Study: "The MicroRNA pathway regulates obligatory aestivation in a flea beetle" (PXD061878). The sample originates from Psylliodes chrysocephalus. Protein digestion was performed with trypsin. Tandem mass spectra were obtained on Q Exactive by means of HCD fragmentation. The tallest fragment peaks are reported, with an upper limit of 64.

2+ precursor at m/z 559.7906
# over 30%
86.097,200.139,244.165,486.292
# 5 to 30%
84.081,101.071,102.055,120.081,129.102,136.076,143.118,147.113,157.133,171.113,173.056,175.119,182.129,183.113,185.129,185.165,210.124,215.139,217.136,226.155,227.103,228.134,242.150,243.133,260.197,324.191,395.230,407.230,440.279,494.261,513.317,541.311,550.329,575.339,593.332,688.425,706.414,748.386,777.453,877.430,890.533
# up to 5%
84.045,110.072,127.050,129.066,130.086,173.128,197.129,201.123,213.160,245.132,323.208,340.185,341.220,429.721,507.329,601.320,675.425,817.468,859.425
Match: AGIEFDPEIK
How sure: 99%
Other possibilities: none in contention
Modifications: none; Error: +1.0 ppm; Protein: DUF8206 domain-containing protein (PSYICH_LOCUS11019, A0A9P0CYN2); Residues: 252-261; Species: Psylliodes chrysocephalus; Measured neutral mass: 1117.567 Da
Annotation:
84.045: E-H2O immonium
84.081: K-NH3 immonium
86.097: L/I immonium
101.071: a2
102.055: E immonium
120.081: F immonium
129.066: b2
129.102: y1-H2O
130.086: y1-NH3
147.113: y1
242.150: b3
260.197: y2
340.185: PEI internal
486.292: y4
601.320: y5
748.386: y6
859.425: y7-H2O
877.430: y7
Likely also present: QVLALVSYPK [z=2] - b2 228.134, y2 244.165, b3 341.220, y3 407.230, y4 494.261, y5 593.332, y6 706.414, y7 777.453, y8 890.533